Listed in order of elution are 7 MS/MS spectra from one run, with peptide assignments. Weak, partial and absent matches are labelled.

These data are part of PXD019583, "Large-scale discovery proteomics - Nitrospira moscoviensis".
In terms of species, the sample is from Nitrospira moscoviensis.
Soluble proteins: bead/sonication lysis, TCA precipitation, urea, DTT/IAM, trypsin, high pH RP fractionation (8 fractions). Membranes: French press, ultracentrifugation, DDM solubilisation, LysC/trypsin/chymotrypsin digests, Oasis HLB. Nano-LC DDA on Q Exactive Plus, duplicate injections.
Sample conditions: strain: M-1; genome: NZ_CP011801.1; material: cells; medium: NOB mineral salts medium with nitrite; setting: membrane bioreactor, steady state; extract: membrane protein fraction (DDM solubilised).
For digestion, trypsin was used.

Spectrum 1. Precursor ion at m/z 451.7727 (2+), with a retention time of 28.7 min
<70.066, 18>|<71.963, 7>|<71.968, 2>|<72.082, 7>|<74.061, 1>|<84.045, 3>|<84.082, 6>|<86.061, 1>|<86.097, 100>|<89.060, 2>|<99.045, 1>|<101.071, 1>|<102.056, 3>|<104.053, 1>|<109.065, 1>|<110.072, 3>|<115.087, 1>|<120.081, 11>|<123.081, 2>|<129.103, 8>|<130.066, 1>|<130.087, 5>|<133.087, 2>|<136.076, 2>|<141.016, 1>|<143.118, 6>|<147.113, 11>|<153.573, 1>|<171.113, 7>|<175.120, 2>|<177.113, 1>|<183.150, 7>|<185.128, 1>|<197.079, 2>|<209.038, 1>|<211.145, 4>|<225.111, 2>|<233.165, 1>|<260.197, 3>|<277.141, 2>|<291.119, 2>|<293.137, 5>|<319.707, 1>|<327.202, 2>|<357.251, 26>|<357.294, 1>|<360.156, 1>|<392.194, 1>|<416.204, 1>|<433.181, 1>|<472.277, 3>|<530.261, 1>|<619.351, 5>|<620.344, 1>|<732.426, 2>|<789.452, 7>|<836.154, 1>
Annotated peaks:
* 147.113 = y1 +K
* 260.197 = y2 +L
* 357.251 = y3 +P
* 472.277 = y4 +D
* 619.351 = y5 +F
* 732.426 = y6 +I
* 789.452 = y7 +G
* 171.113 = b2 +LG
* 129.103 = y1-18
* 130.087 = y1-17
* 143.118 = a2
* 183.150 = int. PL-28
* 211.145 = int. PL
* 360.156 = int. FDP
* 70.066 = imm P
* 84.082 = imm K-17
* 86.097 = imm L/I
* 120.081 = imm F
Proposed sequence: LGIFDPLK
Confidence: firm, 99%

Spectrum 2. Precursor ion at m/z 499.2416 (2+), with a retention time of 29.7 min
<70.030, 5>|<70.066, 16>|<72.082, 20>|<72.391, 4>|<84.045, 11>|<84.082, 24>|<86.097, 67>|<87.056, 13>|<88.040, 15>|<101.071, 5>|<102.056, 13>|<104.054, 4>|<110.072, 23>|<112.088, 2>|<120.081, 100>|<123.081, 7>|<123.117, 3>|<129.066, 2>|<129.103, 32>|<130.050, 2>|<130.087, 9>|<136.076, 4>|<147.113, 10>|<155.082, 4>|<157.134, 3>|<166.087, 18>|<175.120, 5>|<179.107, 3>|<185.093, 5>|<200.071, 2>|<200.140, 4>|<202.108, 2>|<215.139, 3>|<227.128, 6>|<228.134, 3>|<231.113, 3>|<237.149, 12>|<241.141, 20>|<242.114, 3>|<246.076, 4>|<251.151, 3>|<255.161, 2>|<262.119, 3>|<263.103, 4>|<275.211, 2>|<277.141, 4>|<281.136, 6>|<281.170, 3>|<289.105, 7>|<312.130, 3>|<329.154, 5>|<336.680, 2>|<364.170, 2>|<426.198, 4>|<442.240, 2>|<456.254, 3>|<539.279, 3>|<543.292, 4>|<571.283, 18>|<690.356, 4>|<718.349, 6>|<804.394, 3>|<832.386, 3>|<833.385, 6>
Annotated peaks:
* 166.087 = y1 +F
* 329.154 = b3 +DGR
* 442.240 = b4 +L
* 571.283 = b5 +E
* 718.349 = b6 +F
* 832.386 = b7 +N
* 262.119 = y2-18
* 263.103 = y2-17
* 312.130 = b3-17
* 277.141 = b5-18^2
* 88.040 = a1
* 690.356 = a6
* 804.394 = a7
* 456.254 = int. GRLE
* 84.045 = imm E-18
* 86.097 = imm L/I
* 87.056 = imm N
* 102.056 = imm E
* 112.088 = imm R-17
* 120.081 = imm F
Proposed sequence: DGRLEFNF
Confidence: fair, 70%
Next best: none of these - speculative, 30%

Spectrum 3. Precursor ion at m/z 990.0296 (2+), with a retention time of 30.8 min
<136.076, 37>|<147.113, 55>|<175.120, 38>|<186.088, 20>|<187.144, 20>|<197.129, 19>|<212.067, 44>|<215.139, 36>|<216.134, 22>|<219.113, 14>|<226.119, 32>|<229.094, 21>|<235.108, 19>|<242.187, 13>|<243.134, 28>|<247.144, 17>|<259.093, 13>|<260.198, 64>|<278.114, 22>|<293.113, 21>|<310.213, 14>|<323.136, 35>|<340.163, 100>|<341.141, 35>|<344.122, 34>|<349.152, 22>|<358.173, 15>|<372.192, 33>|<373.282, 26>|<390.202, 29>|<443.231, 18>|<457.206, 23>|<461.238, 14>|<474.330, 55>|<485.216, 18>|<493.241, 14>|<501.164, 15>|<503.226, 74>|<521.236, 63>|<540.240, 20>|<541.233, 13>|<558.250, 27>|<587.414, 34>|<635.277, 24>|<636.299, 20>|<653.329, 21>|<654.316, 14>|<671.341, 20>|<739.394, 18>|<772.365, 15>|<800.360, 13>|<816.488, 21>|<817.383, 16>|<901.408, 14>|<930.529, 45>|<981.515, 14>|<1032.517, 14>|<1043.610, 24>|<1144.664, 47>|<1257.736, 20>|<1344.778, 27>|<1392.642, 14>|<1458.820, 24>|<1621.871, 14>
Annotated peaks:
* 147.113 = y1 +K
* 260.198 = y2 +L
* 373.282 = y3 +L
* 474.330 = y4 +T
* 587.414 = y5 +I
* 816.488 = y7 +ND
* 930.529 = y8 +N
* 1043.610 = y9 +I
* 1144.664 = y10 +T
* 1257.736 = y11 +L
* 1344.778 = y12 +S
* 1458.820 = y13 +N
* 1621.871 = y14 +Y
* 358.173 = b3 +[Formyl]-NSK
* 521.236 = b4 +Y
* 635.277 = b5 +N
* 1392.642 = b12
* 242.187 = y2-18
* 212.067 = b2-18
* 340.163 = b3-18
* 503.226 = b4-18
* 817.383 = b7-18
* 493.241 = a4
* 981.515 = prec-17^2
* 187.144 = int. LT-28
* 197.129 = int. LT-18
* 215.139 = int. LT
* 216.134 = int. SK
* 229.094 = int. NN
* 278.114 = int. YN
* 344.122 = int. NND
* 457.206 = int. INND
* 136.076 = imm Y
Proposed sequence: [Formyl]-NSKYNSLTINNDITLLK
Confidence: good, 90%

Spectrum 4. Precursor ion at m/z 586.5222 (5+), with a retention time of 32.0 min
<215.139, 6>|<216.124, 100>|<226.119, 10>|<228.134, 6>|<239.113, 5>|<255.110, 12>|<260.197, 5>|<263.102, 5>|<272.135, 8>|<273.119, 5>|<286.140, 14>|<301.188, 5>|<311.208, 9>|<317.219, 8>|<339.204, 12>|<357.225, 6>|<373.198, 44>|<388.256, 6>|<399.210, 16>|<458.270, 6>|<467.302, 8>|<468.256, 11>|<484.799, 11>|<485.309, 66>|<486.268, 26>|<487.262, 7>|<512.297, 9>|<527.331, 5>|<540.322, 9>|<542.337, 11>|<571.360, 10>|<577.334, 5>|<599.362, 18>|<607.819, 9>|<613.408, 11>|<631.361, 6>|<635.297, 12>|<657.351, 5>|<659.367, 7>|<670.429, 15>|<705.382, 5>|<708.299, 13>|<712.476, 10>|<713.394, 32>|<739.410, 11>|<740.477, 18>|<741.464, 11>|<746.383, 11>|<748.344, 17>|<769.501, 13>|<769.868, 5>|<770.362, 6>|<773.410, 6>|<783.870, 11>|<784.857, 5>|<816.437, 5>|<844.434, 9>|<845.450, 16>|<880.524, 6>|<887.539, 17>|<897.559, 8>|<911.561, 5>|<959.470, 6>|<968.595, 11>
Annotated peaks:
* 260.197 = y2 +LK
* 317.219 = y3 +G
* 388.256 = y4 +A
* 485.309 = y5 +P
* 670.429 = y6 +K[Carbamidomethyl]
* 769.501 = y7 +V
* 897.559 = y8 +Q
* 968.595 = y9 +A
* 484.799 = y9^2
* 577.334 = y11^2 +GQ
* 739.410 = y20^3
* 272.135 = b2 +DR
* 486.268 = b4 +LT
* 713.394 = b6 +IN
* 844.434 = b7 +M
* 607.819 = b10^2 +VDR
* 657.351 = b11^2 +V
* 880.524 = y8-17
* 540.322 = y10-17^2
* 255.110 = b2-17
* 468.256 = b4-18
* 705.382 = b12-17^2
* 357.225 = a3
* 458.270 = a4
* 816.437 = a7
* 226.119 = int. PAG
* 273.119 = int. SGQ
* 339.204 = int. PAGL
Proposed sequence: DRLTINMVDRVLFDSGQAQVK[Carbamidomethyl]PAGLK
Confidence: fair, 75%
Next best: none of these - speculative, 25%

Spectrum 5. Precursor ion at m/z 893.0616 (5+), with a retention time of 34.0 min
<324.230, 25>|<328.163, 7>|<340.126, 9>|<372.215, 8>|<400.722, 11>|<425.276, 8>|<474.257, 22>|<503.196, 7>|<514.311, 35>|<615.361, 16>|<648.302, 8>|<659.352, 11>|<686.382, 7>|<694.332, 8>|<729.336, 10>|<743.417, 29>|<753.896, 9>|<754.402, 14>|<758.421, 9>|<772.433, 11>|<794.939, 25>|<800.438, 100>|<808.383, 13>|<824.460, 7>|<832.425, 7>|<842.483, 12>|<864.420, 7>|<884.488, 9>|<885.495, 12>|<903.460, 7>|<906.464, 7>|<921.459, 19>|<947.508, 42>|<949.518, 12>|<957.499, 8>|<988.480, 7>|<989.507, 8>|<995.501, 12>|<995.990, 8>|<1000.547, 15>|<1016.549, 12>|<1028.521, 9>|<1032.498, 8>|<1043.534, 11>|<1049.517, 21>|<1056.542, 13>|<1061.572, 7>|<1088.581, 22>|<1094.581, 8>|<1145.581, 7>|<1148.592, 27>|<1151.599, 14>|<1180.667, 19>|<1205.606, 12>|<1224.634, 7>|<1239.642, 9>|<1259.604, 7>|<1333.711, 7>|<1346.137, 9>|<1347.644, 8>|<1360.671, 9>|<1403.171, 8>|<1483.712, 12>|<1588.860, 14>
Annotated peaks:
* 514.311 = y4
* 615.361 = y5 +T
* 743.417 = y7 +GA
* 372.215 = y7^2
* 800.438 = y8 +G
* 400.722 = y8^2
* 947.508 = y9 +F
* 474.257 = y9^2
* 1094.581 = y10 +F
* 1151.599 = y11 +G
* 1346.137 = y25^2
* 694.332 = b5
* 808.383 = b6 +N
* 921.459 = b7 +I
* 1049.517 = b8 +Q
* 1148.592 = b9 +V
* 1205.606 = b10 +G
* 1333.711 = b11 +K
* 772.433 = b13^2 +PL
* 903.460 = b7-18
* 1032.498 = b8-17
* 324.230 = int. PLL
Proposed sequence: LEWQHNIQVGKPLLLTAGYQFREEQGDASGFFGGATPNKR with an M+1 precursor
Confidence: good, 85%
Next best: none of these - speculative, 15%

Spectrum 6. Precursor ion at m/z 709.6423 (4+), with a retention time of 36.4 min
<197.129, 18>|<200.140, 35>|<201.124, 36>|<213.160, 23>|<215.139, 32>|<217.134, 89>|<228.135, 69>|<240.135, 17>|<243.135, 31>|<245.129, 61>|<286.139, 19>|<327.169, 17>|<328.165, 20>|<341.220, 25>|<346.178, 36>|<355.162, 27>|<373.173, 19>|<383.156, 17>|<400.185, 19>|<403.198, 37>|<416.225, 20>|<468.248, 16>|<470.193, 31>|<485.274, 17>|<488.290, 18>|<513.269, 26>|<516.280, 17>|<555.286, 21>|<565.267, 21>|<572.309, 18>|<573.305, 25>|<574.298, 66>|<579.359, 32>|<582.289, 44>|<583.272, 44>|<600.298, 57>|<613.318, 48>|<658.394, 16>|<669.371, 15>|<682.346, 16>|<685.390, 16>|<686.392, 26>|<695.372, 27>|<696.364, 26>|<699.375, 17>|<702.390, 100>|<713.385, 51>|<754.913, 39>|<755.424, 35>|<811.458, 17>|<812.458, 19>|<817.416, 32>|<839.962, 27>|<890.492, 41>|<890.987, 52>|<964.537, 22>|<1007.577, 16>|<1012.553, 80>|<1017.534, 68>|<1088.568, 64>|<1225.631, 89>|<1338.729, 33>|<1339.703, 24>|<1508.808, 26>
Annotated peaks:
* 416.225 = y4
* 574.298 = y6 +GT
* 702.390 = y7 +K
* 817.416 = y8 +D
* 1017.534 = y10 +SL
* 1088.568 = y11 +A
* 1225.631 = y12 +H
* 613.318 = y12^2
* 1338.729 = y13 +I
* 1508.808 = y15 +GL
* 754.913 = y15^2
* 811.458 = y16^2 +I
* 839.962 = y17^2 +G
* 890.492 = y18^2 +T
* 1012.553 = y20^2 +PF
* 201.124 = b2 +LS
* 373.173 = b4 +N[Deamidated]G
* 600.298 = b6 +LN
* 713.385 = b7 +I
* 812.458 = b8 +V
* 355.162 = b4-18
* 468.248 = b5-18
* 582.289 = b6-18
* 583.272 = b6-17
* 695.372 = b7-18
* 696.364 = b7-17
* 572.309 = a6
* 685.390 = a7
* 197.129 = int. VP
* 200.140 = int. LN-28
* 213.160 = int. IV
* 217.134 = int. PF-28
* 228.135 = int. LN
* 245.129 = int. PF
* 286.139 = int. N[Deamidated]GL
* 328.165 = int. PFT-18
* 341.220 = int. LNI
* 346.178 = int. PFT
* 400.185 = int. N[Deamidated]GLN
* 403.198 = int. PFTG
* 516.280 = int. PFTGI
* 573.305 = int. PFTGIG
* 890.987 = y18^2 isotope
Proposed sequence: LSN[Deamidated]GLNIVPFTGIGLIHASLDKGTGPSR
Confidence: fair, 80%
Next best: LSNGLN[Deamidated]IVPFTGIGLIHASLDKGTGPSR - speculative, 15%

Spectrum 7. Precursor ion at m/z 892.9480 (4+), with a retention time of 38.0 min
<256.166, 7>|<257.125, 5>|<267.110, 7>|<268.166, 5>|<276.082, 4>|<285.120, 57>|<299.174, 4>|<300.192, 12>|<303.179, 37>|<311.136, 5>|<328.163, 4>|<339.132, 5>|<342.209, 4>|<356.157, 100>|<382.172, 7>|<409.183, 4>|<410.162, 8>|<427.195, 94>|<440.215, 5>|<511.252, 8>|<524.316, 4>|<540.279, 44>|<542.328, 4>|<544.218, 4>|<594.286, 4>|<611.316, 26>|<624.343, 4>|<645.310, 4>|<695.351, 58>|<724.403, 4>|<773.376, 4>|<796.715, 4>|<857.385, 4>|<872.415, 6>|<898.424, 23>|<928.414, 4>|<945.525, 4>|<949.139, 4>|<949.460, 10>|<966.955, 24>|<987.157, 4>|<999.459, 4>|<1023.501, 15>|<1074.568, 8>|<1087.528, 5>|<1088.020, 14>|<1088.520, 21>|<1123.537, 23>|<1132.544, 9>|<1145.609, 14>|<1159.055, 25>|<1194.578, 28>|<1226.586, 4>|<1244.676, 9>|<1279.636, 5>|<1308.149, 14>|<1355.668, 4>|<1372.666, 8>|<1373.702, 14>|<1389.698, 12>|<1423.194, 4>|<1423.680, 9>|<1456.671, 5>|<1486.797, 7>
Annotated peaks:
* 303.179 = y3 +AGR
* 1132.544 = y11
* 1389.698 = y13 +TR
* 695.351 = y13^2
* 898.424 = y17^2
* 966.955 = y18^2 +H
* 1023.501 = y19^2 +I
* 1088.020 = y20^2 +E
* 1123.537 = y21^2 +A
* 1159.055 = y22^2 +A
* 1194.578 = y23^2 +A
* 796.715 = y23^3
* 1279.636 = y25^2 +GL
* 1308.149 = y26^2 +G
* 1372.666 = y27^2 +E
* 1423.194 = y28^2 +T
* 285.120 = b3 +[Formyl]-AAN
* 356.157 = b4 +A
* 427.195 = b5 +A
* 540.279 = b6 +L
* 611.316 = b7 +A
* 724.403 = b8 +L
* 267.110 = b3-18
* 339.132 = b4-17
* 409.183 = b5-18
* 410.162 = b5-17
* 594.286 = b7-17
* 1373.702 = b28-18^2
* 257.125 = a3
* 328.163 = a4
* 256.166 = int. AAL
* 299.174 = int. GGLA
* 1088.520 = y20^2 isotope
Proposed sequence: [Formyl]-AANAALALTEGGLAAAEIHGYADTRPVMANTTDAGR
Confidence: good, 90%